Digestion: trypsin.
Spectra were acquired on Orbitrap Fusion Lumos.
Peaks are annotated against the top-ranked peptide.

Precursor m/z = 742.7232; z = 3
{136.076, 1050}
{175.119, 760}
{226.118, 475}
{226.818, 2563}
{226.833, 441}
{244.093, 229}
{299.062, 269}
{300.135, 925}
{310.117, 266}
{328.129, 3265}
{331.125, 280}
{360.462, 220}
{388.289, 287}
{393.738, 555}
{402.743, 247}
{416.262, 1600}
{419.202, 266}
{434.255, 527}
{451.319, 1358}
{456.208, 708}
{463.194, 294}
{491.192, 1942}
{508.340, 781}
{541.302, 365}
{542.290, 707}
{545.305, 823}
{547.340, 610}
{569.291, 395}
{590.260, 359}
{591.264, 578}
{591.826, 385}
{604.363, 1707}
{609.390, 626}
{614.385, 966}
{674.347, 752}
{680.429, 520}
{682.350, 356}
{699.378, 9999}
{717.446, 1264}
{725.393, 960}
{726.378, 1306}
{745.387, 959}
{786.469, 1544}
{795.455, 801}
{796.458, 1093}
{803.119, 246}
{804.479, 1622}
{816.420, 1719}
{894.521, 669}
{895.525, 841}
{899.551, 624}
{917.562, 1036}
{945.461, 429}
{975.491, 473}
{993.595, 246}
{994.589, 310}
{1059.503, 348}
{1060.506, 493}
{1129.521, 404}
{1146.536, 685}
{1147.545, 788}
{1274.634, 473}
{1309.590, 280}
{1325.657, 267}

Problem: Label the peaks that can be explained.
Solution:
  175.119 y1 +R
  416.262 y4 +AGL
  545.305 y5 +E
  674.347 y6 +E
  745.387 y7 +A
  816.420 y8 +A
  945.461 y9 +E
  1059.503 y10 +N
  1146.536 y11 +S
  1309.590 y12 +Y
  434.255 b1 +[TMTpro]-E
  547.340 b2 +L
  604.363 b3 +G
  717.446 b4 +I
  804.479 b5 +S
  917.562 b6 +L
  1129.521 y11-NH3
  786.469 b5-H2O
  899.551 b6-H2O
  331.125 int. SNE
  136.076 imm. Y
  1147.545 y11 M+1

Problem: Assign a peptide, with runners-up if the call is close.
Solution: [TMTpro]-ELGISLYSNEAAEEAGLR [confident, 99%]

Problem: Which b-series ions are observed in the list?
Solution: b1, b2, b3, b4, b5 and b6.

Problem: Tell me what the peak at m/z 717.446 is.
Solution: The signal at m/z 717.446 is annotated b4: the first 4 residues (ELGI), charge 1+.